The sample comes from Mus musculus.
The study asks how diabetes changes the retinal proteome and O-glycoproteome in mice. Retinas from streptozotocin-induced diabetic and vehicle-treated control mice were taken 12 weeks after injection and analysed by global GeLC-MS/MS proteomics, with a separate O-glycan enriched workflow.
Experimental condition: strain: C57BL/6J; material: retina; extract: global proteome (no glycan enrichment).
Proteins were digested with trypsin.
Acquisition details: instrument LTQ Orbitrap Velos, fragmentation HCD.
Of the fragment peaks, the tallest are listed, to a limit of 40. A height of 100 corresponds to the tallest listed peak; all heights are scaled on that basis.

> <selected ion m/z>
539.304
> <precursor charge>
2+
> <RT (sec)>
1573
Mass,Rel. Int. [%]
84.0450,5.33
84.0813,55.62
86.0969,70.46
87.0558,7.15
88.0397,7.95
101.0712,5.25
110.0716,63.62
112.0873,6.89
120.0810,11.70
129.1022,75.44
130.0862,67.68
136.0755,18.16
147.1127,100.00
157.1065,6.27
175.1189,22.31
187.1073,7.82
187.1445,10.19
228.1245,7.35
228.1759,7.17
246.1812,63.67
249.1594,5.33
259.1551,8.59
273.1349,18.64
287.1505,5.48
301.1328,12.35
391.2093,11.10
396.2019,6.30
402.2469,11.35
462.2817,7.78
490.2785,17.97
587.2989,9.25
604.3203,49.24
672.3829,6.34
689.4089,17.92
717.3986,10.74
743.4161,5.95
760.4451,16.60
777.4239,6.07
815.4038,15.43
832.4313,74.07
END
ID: RFSVNLDVK (prob. 0.99)
Mods: none
Elemental formula: C48H80N14O14
Theoretical neutral mass: 1076.5978 Da
Intensity explained: 74%
Protein match: Alpha-crystallin B chain (Cryab, P23927)
Labelled peaks: Imm-K-NH3 (84.08) | Imm-L/I (86.10) | Imm-N (87.06) | Imm-D (88.04) | Imm-R-NH3 (112.09) | Imm-F (120.08) | y1-H2O+ (129.10) | y1-NH3+ (130.09) | y1+ (147.11) | internal SV (187.11) | y2+ (246.18) | b2-NH3+ (287.15) | b3+ (391.21) | a4+ (462.28) | b4+ (490.28) | b5-NH3+ (587.30) | b5+ (604.32) | a6+ (689.41) | b6+ (717.40) | b7-NH3+ (815.40) | b7+ (832.43)